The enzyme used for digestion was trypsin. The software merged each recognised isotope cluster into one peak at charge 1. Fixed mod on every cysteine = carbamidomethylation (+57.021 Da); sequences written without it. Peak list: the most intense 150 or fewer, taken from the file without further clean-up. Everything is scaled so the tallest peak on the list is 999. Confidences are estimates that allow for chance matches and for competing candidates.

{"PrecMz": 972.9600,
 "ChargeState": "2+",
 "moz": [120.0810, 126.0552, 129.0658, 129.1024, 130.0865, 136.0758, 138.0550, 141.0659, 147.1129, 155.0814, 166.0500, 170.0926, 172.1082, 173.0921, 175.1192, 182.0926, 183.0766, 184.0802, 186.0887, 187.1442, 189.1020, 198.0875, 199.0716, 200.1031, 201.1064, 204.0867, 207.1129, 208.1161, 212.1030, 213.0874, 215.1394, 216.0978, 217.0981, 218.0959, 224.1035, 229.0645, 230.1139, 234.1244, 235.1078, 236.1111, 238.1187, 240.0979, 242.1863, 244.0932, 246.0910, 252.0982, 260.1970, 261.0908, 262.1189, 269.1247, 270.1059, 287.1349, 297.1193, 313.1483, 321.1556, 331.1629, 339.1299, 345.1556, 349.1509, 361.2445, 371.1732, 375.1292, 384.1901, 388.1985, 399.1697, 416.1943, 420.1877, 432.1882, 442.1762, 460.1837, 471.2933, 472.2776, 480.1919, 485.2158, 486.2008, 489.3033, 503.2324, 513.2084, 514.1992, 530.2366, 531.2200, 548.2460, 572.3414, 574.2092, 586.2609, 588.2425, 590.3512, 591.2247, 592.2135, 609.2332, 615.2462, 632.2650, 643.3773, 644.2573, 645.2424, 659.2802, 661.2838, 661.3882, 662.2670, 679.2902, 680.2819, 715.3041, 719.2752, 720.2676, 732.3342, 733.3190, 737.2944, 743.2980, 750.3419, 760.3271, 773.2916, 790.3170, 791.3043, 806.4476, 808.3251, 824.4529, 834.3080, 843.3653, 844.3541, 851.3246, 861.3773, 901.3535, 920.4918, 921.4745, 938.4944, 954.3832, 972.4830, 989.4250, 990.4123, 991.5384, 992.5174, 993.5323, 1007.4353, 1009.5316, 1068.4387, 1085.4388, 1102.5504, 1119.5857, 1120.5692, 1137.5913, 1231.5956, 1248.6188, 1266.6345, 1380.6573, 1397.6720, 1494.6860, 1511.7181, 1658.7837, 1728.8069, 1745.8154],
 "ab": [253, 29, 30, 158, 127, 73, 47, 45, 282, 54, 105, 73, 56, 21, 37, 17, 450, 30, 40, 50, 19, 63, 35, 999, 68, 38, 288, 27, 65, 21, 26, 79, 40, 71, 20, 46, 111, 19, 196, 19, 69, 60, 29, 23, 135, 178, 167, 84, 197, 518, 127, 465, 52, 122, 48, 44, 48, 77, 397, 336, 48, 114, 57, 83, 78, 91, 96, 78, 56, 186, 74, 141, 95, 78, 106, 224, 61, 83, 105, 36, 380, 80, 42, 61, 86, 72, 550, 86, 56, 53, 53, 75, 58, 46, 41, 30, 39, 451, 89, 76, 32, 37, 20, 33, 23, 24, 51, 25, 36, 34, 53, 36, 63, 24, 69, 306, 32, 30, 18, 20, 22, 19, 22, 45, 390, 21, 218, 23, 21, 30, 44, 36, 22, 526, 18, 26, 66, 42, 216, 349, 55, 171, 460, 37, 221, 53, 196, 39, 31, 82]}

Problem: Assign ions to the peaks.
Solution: y1 +K (147.11) | y2 +L (260.20) | y3 +T (361.24) | y4 +Q (489.30) | y5 +T (590.35) | y6 +A (661.39) | y7 +Y (824.45) | y8 +N (938.49) | y9 +A (1009.53) | y10 +Q (1137.59) | y11 +E (1266.63) | y12 +M (1397.67) | y13 +N (1511.72) | y14 +F (1658.78) | y15 +S (1745.82) | b2 +AQ (200.10) | b3 +S (287.13) | b5 +FN (548.25) | b6 +M (679.29) | b7 +E (808.33) | y1-H2O (129.10) | y1-NH3 (130.09) | y2-H2O (242.19) | y4-H2O (471.29) | y4-NH3 (472.28) | y5-H2O (572.34) | y6-H2O (643.38) | y7-H2O (806.45) | y8-H2O (920.49) | y8-NH3 (921.47) | y10-H2O (1119.59) | y10-NH3 (1120.57) | y11-H2O (1248.62) | y12-NH3 (1380.66) | y13-NH3 (1494.69) | b2-H2O (182.09) | b2-NH3 (183.08) | b3-H2O (269.12) | b3-NH3 (270.11) | b4-H2O (416.19) | b5-H2O (530.24) | b5-NH3 (531.22) | b6-NH3 (662.27) | b7-H2O (790.32) | b7-NH3 (791.30) | a2 (172.11) | internal AT-H2O (155.08) | internal AT (173.09) | internal AN (186.09) | internal TL-CO (187.14) | internal QS-H2O (198.09) | internal SF-CO (207.11) | internal TQ-H2O (212.10) | internal TL (215.14) | internal QS (216.10) | internal SF-H2O (217.10) | internal NM-CO (218.10) | internal TQ (230.11) | internal FN-CO (234.12) | internal SF (235.11) | internal NM (246.09) | internal ME (261.09) | internal FN (262.12) | internal TQT-H2O (313.15) | internal TQT (331.16) | internal SFN (349.15) | internal ANYA (420.19) | internal MEQA (460.18) | internal SFNM (480.19) | imm F (120.08) | imm Y (136.08) | b2-NH3 isotope (184.08) | b2 isotope (201.11) | internal SF-CO isotope (208.12) | internal SF isotope (236.11)

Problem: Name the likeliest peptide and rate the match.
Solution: {"AQSFNMEQANYATQTLK": "99%"}

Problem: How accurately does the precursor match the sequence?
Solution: The theoretical value, m/z 972.9596, yields a relative error of +0.4 ppm.